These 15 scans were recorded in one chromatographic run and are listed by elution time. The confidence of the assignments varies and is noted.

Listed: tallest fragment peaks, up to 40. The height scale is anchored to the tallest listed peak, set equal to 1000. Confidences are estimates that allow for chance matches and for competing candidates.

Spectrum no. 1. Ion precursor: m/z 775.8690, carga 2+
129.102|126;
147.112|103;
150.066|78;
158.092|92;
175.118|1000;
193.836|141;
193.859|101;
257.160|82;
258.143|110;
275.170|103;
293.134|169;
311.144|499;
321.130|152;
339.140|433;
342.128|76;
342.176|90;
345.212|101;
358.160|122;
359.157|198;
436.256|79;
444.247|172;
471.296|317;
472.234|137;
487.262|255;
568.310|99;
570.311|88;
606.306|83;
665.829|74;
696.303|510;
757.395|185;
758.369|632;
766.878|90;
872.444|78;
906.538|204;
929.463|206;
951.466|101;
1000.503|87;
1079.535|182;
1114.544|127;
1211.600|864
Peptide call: GGSHPNAGPLATEADR via the M+1 peak [0.90]
Explained peaks: 175.118 = y1+ | 1211.600 = y12+ | 758.369 = y7-NH3+ | 311.144 = a4+ | 339.140 = b4+ | 929.463 = y9+ | 321.130 = b4-H2O+ | 1114.544 = y11+ | 158.092 = y1-NH3+ | 1000.503 = y10+ | 606.306 = y12++ | 872.444 = y8+ | 665.829 = y13-H2O++

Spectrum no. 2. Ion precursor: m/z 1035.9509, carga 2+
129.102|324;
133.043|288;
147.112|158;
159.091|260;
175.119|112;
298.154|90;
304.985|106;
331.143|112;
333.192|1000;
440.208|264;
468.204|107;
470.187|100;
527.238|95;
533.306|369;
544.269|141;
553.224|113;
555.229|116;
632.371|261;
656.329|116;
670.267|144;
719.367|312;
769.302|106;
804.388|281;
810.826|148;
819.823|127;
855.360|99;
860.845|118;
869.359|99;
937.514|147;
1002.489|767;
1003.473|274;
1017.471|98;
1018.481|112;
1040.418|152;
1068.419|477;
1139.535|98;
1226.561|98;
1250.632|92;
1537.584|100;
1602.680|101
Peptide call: GIC[+57.0215]HSDSSSHPADADTVWK via the M+1 peak [0.99]
Explained peaks: 333.192 = y2+ | 1002.489 = y9+ | 1068.419 = b10+ | 533.306 = y4+ | 129.102 = y1-H2O+ | 719.367 = y6+ | 133.043 = imm(C(cam)) | 440.208 = a4+ | 159.091 = imm(W) | 147.112 = y1+ | 1040.418 = a10+ | 810.826 = b16-H2O++ | 670.267 = b6+ | 819.823 = b16++ | 555.229 = b5+ | 331.143 = b3+ | 468.204 = b4+ | 769.302 = b15++ | 1602.680 = y15+ | 470.187 = int(PADAD) | 1537.584 = b15+ | 869.359 = b17++ | 1139.535 = y10+ | 1226.561 = y11+ | 527.238 = a5+

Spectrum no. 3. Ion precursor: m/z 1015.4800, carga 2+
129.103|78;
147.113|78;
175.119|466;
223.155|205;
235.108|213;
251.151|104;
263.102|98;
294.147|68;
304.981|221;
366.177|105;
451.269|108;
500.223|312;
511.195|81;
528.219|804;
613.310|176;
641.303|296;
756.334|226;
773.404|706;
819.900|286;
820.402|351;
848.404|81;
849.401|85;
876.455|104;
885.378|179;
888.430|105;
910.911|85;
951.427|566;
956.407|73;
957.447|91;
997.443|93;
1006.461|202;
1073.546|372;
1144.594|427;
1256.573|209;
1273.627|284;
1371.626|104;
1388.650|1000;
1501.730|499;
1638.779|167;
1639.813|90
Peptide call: DFQHIDEAGKDQGHYIR via the M+1 peak [0.99]
Explained peaks: 1388.650 = y12+ | 528.219 = b4+ | 773.404 = y6+ | 1501.730 = y13+ | 175.119 = y1+ | 1144.594 = y10+ | 1073.546 = y9+ | 820.402 = y14++ iso1 | 500.223 = a4+ | 641.303 = b5+ | 819.900 = y14++ | 1273.627 = y11+ | 756.334 = b6+ | 235.108 = a2+ | 223.155 = int(HI-CO) | 1006.461 = p-NH3++ | 885.378 = b7+ | 613.310 = a5+ | 1638.779 = y14+ | 451.269 = y3+ | 366.177 = int(HID) | 888.430 = y7+ | 1371.626 = y12-NH3+ | 251.151 = int(HI) | 263.102 = b2+ | 511.195 = b4-NH3+ | 956.407 = b8+

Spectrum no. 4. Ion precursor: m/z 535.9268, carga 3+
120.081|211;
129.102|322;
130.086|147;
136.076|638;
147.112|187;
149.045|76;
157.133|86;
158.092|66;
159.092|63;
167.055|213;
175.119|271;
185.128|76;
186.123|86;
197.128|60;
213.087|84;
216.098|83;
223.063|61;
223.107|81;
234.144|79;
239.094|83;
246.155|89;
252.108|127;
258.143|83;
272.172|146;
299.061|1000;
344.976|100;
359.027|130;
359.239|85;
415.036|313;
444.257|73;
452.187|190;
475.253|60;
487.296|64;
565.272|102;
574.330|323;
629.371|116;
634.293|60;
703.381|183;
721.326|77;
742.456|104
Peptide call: HNAELSSYESQIAR via the M+1 peak [0.99]
Explained peaks: 136.076 = imm(Y) | 574.330 = y5+ | 175.119 = y1+ | 452.187 = b4+ | 252.108 = b2+ | 565.272 = b5+ | 246.155 = y2+ | 359.239 = y3+ | 721.326 = b7-H2O+ | 158.092 = y1-NH3+ | 487.296 = y4+ | 634.293 = b6-H2O+

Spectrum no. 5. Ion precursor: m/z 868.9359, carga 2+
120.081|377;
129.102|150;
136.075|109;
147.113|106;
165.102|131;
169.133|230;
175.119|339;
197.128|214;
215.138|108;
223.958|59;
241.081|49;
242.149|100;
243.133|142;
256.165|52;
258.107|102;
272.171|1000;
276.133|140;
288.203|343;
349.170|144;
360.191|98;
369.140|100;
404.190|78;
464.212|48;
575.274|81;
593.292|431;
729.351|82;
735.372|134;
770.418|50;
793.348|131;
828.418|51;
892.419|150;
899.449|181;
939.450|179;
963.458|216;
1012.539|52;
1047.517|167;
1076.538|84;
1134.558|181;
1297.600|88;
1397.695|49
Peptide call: LEPVYSPAGSPPPGDPR via the M+1 peak [0.90]
Explained peaks: 272.171 = y2+ | 175.119 = y1+ | 1134.558 = y12+ | 1047.517 = y11+ | 243.133 = b2+ | 735.372 = y7+ | 136.075 = imm(Y) | 215.138 = a2+ | 360.191 = int(PVY) | 1297.600 = y13+ | 464.212 = int(PPPGD)

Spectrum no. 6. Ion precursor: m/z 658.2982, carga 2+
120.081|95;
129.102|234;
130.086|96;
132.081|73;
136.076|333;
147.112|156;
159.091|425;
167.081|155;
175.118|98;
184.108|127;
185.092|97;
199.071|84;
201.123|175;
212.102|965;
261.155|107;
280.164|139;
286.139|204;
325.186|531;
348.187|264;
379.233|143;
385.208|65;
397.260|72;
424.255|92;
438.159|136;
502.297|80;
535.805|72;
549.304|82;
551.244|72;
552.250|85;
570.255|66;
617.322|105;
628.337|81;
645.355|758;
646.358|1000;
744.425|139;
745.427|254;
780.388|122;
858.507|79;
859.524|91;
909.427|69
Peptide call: YGWEYN[+0.9840]QQVK [0.95]
Explained peaks: 159.091 = imm(W) | 136.076 = imm(Y) | 129.102 = y1-H2O+ | 147.112 = y1+ | 780.388 = y6+ | 617.322 = y5+ | 130.086 = y1-NH3+ | 502.297 = y4+ | 909.427 = y7+

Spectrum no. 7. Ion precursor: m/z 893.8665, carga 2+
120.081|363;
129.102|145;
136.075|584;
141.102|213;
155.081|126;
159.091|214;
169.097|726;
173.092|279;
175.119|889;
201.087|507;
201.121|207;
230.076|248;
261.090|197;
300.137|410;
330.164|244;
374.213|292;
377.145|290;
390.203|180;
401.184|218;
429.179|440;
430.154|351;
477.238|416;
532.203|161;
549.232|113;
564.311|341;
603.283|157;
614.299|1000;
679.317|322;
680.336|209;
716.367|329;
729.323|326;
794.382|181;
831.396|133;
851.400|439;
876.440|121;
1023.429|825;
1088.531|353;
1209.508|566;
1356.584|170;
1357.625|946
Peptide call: AENDFWMYDHSTNR via the M+1 peak [0.99]
Explained peaks: 614.299 = y5+ | 175.119 = y1+ | 1023.429 = y8+ | 136.075 = imm(Y) | 1209.508 = y9+ | 201.087 = b2+ | 477.238 = y4+ | 120.081 = imm(F) | 430.154 = b4+ | 729.323 = y6+ | 377.145 = int(NDF) | 173.092 = a2+ | 230.076 = int(ND) | 159.091 = imm(W) | 390.203 = y3+ | 1356.584 = y10+

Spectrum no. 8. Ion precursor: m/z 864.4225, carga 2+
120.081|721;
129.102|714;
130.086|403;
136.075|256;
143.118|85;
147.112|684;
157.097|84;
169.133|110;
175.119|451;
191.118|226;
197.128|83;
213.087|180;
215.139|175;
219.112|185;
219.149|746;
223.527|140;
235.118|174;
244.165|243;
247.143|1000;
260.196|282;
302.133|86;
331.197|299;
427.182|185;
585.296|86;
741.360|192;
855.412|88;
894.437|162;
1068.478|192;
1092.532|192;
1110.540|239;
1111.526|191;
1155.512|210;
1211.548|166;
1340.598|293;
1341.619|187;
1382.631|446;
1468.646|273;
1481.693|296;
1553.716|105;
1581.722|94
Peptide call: VFVGGLSPDTSEEQIK + a sodium ion in place of a proton (+21.982 Da) (site open) [0.90]
Explained peaks: 247.143 = b2+ | 219.149 = a2+ | 120.081 = imm(F) | 129.102 = y1-H2O+ | 147.112 = y1+ | 1382.631 = y13+ | 130.086 = y1-NH3+ | 1481.693 = y14+ | 1340.598 = b13+ | 260.196 = y2+ | 1468.646 = b14+ | 1155.512 = y10+ | 741.360 = y14++ | 1068.478 = y9+ | 1211.548 = b12+ | 894.437 = b9+ | 1581.722 = b15+ | 855.412 = p-H2O++ | 157.097 = int(VG)

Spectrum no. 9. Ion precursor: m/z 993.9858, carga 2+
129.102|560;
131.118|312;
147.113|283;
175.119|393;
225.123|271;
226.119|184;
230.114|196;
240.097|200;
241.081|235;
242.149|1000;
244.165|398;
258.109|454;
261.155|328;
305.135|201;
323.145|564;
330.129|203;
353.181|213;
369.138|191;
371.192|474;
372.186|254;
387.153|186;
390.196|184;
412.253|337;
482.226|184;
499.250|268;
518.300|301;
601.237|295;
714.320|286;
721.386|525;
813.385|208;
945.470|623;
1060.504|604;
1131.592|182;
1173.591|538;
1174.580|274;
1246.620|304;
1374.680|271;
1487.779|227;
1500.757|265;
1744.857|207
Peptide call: GQHYDLVLN[+0.9840]GNEIGGGSVR via the M+1 peak [0.80]; alternatively another sequence or form [0.20]
Explained peaks: 945.470 = y10+ | 1060.504 = y11+ | 323.145 = b3+ | 1173.591 = y12+ | 175.119 = y1+ | 601.237 = b5+ | 714.320 = b6+ | 1500.757 = y15+ | 813.385 = b7+ | 305.135 = b3-H2O+

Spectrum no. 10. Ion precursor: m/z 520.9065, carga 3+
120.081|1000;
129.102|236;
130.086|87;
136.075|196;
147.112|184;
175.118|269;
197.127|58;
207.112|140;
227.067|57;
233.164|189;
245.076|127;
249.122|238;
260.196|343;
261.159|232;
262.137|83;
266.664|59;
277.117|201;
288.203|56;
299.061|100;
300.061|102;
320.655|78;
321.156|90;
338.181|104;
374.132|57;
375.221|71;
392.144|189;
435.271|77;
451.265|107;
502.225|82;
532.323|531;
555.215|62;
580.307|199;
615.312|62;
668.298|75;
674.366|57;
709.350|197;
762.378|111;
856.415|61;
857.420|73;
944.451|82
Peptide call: TNHSN[+0.9840]IMDDPFIR [0.50]; alternatively TN[+0.9840]HSNIMDDPFIR [0.45]
Explained peaks, assuming the first: 120.081 = imm(F) | 532.323 = y4+ | 175.118 = y1+ | 762.378 = y6+ | 435.271 = y3+ | 668.298 = b6+ | 555.215 = b5+ | 266.664 = y4++ | 288.203 = y2+

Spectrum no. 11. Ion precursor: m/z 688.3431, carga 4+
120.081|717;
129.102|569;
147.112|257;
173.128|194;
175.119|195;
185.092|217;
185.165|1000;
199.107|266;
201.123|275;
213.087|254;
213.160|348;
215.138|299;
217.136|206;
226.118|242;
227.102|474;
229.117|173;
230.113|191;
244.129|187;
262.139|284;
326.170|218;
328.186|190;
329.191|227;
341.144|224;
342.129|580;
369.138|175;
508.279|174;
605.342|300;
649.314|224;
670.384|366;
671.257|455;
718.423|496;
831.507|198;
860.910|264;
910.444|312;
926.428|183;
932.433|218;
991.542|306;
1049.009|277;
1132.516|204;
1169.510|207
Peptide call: VLDPEVTQQTVELKEEC[+57.0215]KDFVDK via the M+1 peak [0.90]
Explained peaks: 185.165 = a2+ | 120.081 = imm(F) | 342.129 = int(DPE) | 129.102 = y1-H2O+ | 213.160 = b2+ | 262.139 = y2+ | 1049.009 = y17++ | 147.112 = y1+ | 649.314 = y10++ | 326.170 = int(LDP) | 1169.510 = y9+ | 328.186 = b3+ | 244.129 = y2-H2O+ | 508.279 = y4+

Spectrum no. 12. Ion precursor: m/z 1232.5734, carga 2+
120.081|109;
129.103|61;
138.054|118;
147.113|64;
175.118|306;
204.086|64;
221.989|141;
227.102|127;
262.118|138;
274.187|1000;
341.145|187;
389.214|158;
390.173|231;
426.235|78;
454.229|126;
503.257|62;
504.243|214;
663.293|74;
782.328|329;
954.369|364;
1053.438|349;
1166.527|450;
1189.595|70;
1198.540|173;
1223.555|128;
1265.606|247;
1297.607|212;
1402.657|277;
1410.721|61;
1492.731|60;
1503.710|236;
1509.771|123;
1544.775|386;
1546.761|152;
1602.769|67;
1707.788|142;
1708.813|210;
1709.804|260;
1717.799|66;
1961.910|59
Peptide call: FNQLNEDVTHVIVGDYDDDVR via the M+1 peak [0.99]
Explained peaks: 274.187 = y2+ | 1166.527 = y10+ | 954.369 = y8+ | 1053.438 = y9+ | 782.328 = y6+ | 175.118 = y1+ | 1402.657 = y12+ | 1265.606 = y11+ | 1503.710 = y13+ | 390.173 = b3+ | 504.243 = y4+ | 1297.607 = b11+ | 1198.540 = b10+ | 389.214 = y3+ | 262.118 = b2+ | 1223.555 = p-NH3++ | 1509.771 = b13+ | 120.081 = imm(F) | 1602.769 = y14+ | 1717.799 = y15+ | 503.257 = b4+ | 1410.721 = b12+ | 1492.731 = b13-NH3+

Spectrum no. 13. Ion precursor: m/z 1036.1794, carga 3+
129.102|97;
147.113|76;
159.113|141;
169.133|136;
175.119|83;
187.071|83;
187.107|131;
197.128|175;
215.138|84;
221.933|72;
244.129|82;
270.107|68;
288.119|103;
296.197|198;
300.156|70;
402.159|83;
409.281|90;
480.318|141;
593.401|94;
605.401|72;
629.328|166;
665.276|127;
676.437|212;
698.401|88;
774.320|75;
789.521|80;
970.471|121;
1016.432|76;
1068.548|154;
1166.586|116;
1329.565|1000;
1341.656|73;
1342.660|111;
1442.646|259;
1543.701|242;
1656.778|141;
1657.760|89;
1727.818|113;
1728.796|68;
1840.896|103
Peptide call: SVGETANDPVPVVLALTLPSESHSNEETGR via the M+1 peak [0.90]
Explained peaks: 1329.565 = y12+ | 1442.646 = y13+ | 1543.701 = y14+ | 296.197 = int(VPV) | 197.128 = int(PV) | 1068.548 = y20++ | 1656.778 = y15+ | 159.113 = a2+ | 480.318 = int(PVVLA) | 169.133 = int(PV-CO) | 187.107 = b2+ | 1727.818 = y16+ | 1840.896 = y17+ | 288.119 = int(GET) | 593.401 = int(PVVLAL) | 409.281 = int(PVVL) | 215.138 = int(LT) | 402.159 = int(TAND) | 187.071 = int(GE) | 175.119 = y1+ | 244.129 = b3+ | 1016.432 = y9+ | 774.320 = b8+ | 605.401 = int(PVPVVL) | 270.107 = int(GET-H2O)

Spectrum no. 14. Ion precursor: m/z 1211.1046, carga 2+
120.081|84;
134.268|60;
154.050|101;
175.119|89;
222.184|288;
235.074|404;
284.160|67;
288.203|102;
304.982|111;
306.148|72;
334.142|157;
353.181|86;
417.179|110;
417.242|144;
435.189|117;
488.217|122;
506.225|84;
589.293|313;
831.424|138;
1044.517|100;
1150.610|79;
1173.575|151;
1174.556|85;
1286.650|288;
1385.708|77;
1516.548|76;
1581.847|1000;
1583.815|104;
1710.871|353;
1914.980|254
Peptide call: SM[+15.9949]VTAGFEPVVIENVLEGDELR via the M+1 peak [0.99]
Explained peaks: 1581.847 = y14+ | 235.074 = b2+ | 1710.871 = y15+ | 589.293 = y5+ | 1286.650 = y11+ | 1914.980 = y17+ | 334.142 = b3+ | 1173.575 = y10+ | 417.242 = y3+ | 831.424 = y7+ | 488.217 = b5-H2O+ | 435.189 = b4+ | 417.179 = b4-H2O+ | 288.203 = y2+ | 1044.517 = y9+ | 175.119 = y1+ | 120.081 = imm(F) | 506.225 = b5+ | 1385.708 = y12+ | 306.148 = a3+

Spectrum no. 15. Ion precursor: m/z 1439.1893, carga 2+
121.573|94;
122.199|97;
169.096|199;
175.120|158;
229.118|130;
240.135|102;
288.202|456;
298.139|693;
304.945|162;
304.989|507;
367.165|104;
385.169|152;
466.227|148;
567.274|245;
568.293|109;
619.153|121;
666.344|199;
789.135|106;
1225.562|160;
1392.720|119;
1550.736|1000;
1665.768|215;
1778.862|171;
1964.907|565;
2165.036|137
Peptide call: EVPAESVTVWIDPLDATQEYTEDLR via the M+1 peak [0.90]
Explained peaks: 1550.736 = y13+ | 298.139 = int(PAE) | 1964.907 = y16+ | 288.202 = y2+ | 1665.768 = y14+ | 169.096 = int(PA) | 1778.862 = y15+ | 1225.562 = y10+ | 175.120 = y1+ | 385.169 = int(PAES) | 2165.036 = y18+ | 229.118 = b2+

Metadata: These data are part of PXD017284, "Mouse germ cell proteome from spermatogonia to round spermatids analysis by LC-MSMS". The sample originates from Mus musculus. Recorded for this sample: material: male germ cells; time: round spermatids; fraction: fraction 1. Digest: trypsin. Fragmentation by HCD; spectra measured on Q Exactive HF.